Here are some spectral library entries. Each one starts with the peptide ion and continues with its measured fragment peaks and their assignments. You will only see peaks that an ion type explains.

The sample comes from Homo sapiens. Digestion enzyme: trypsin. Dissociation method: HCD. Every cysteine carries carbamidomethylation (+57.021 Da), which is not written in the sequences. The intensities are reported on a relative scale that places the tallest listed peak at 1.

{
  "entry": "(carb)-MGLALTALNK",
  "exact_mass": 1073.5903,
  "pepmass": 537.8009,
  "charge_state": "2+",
  "masses": [129.102,130.086,143.117,147.058,147.112,157.133,171.112,173.092,175.053,185.128,197.129,215.139,228.134,232.074,242.149,244.129,261.155,268.165,286.175,317.163,345.157,357.211,374.239,416.196,445.275,546.323,659.404,713.410,730.441,900.550],
  "heights": [0.405,0.136,0.151,0.308,0.219,0.183,0.102,0.068,0.478,0.230,0.061,0.071,0.083,1.000,0.124,0.070,0.504,0.144,0.143,0.304,0.457,0.172,0.205,0.228,0.296,0.476,0.587,0.075,0.870,0.490],
  "ion": ["y1-H2O","y1-NH3","internal-GL-CO","a1","y1","internal-LA-CO","internal-GL","internal-TA","b1","internal-LA","internal-LT-H2O","internal-LT","internal-LN","b2","internal-GLA","y2-NH3","y2","internal-ALT-H2O","internal-ALT","a3","b3","y3-NH3","y3","b4","y4","y5","y6","y7-NH3","y7","y9"]
}
Probability: 99%

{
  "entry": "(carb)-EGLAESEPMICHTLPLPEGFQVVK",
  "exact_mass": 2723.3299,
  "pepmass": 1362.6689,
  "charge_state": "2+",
  "masses": [129.102,130.087,147.113,173.055,201.087,230.077,246.181,284.125,315.165,325.151,343.161,345.250,414.198,473.306,502.216,543.241,559.252,620.377,639.277,658.320,677.400,806.441,903.493,983.517,1113.632,1226.714,1327.758,1464.822,1624.855,1966.034],
  "heights": [0.152,0.100,0.136,0.171,0.137,0.387,0.399,0.186,0.338,0.177,1.000,0.095,0.639,0.141,0.100,0.197,0.252,0.194,0.132,0.242,0.151,0.101,0.900,0.148,0.887,0.405,0.330,0.167,0.257,0.270],
  "ion": ["y1-H2O","y1-NH3","y1","b1","internal-AE","b2","y2","internal-PEG","a3","b3-H2O","b3","y3","b4","y4","internal-PMIC","b5","internal-PEGFQ","y5","internal-PMICH","internal-PEGFQV","y6","y7","y8","y17++","y10","y11","y12","y13","y14","y17"]
}
Probability: 99%

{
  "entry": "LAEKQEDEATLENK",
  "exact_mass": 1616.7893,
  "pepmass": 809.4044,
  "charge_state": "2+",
  "masses": [129.103,130.087,147.113,157.134,185.129,240.135,244.130,258.145,261.156,286.177,314.172,329.183,372.189,390.200,442.269,503.283,549.262,552.312,553.307,570.327,604.334,605.807,652.820,675.370,699.367,708.338,708.839,717.346,752.867,800.394,800.892,804.421,814.390,919.436,943.437,1014.481,1048.488,1097.518,1115.525,1159.521,1176.542,1228.618,1304.646,1357.652],
  "heights": [1.000,0.052,0.100,0.284,0.379,0.610,0.120,0.177,0.838,0.049,0.247,0.070,0.302,0.293,0.098,0.265,0.191,0.089,0.073,0.391,0.118,0.071,0.579,0.292,0.190,0.074,0.079,0.328,0.184,0.260,0.404,0.377,0.245,0.244,0.076,0.095,0.633,0.190,0.176,0.386,0.711,0.182,0.203,0.107],
  "ion": ["y1-H2O","y1-NH3","y1","a2","b2","internal-EK-H2O","y2-NH3","internal-EK","y2","a3","b3","internal-AEK","y3-H2O","y3","b4","y4","b10-H2O++","b5-H2O","b5-NH3","b5","y5","b11-H2O++","y11++","y6","b6","y12-H2O++","y12-NH3++","y12++","y13++","precursor-H2O++","precursor-NH3++","y7","b7","y8","b8","b9","y9","b10-H2O","b10","y10-NH3","y10","b11","y11","b12"]
}
Probability: 99%